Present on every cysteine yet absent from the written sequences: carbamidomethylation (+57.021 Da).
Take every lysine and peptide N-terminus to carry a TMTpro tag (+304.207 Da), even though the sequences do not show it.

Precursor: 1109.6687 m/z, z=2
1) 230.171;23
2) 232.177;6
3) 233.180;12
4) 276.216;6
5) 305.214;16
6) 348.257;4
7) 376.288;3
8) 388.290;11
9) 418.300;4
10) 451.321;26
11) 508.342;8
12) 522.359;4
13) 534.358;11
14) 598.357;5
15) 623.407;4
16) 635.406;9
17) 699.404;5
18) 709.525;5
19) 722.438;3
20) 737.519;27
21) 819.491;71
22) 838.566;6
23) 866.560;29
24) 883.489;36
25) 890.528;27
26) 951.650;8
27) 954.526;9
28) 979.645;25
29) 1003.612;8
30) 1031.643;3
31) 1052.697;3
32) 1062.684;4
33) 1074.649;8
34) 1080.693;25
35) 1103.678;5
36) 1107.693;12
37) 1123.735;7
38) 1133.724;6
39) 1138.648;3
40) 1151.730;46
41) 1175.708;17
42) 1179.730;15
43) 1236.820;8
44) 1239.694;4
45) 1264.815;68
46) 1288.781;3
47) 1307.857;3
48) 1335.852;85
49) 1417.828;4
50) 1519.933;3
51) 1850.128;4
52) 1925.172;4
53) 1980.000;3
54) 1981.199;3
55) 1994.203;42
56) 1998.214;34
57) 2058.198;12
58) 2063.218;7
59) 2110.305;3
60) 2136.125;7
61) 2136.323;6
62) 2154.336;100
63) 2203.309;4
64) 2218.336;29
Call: KEITALAPSTM[Oxidation]K
Confidence: 0.99
Modified residues: oxidation on M11
Matched intensity: 64%
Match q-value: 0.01
Observed mass: 2217.323 Da
Specificity: one end was not made by the enzyme
Labelled peaks: 305.214: cleaved tag | 451.321: y(1) | 534.358: y(2)-CH4SO | 598.357: y(2) | 635.406: y(3)-CH4SO | 699.404: y(3) | 709.525: a(1) | 722.438: y(4)-CH4SO | 737.519: b(1) | 819.491: y(5)-CH4SO | 838.566: a(2) | 866.560: b(2) | 883.489: y(5) | 890.528: y(6)-CH4SO | 951.650: a(3) | 954.526: y(6) | 979.645: b(3) | 1003.612: y(7)-CH4SO | 1052.697: a(4) | 1062.684: b(4)-H2O | 1074.649: y(8)-CH4SO | 1080.693: b(4) | 1123.735: a(5) | 1133.724: b(5)-H2O | 1138.648: y(8) | 1151.730: b(5) | 1236.820: a(6) | 1239.694: y(9) | 1264.815: b(6) | 1288.781: y(10)-CH4SO | 1307.857: a(7) | 1335.852: b(7) | 1417.828: y(11)-CH4SO | 1519.933: b(9) | 2218.336: prec

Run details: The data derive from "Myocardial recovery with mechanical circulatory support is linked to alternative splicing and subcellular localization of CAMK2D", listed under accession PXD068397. This sample is of Homo sapiens origin. Cleavage enzyme: trypsin. Acquisition instrument: Q Exactive HF-X. Fragment m/z values are singly charged equivalents where a charge could be assigned, and as recorded otherwise.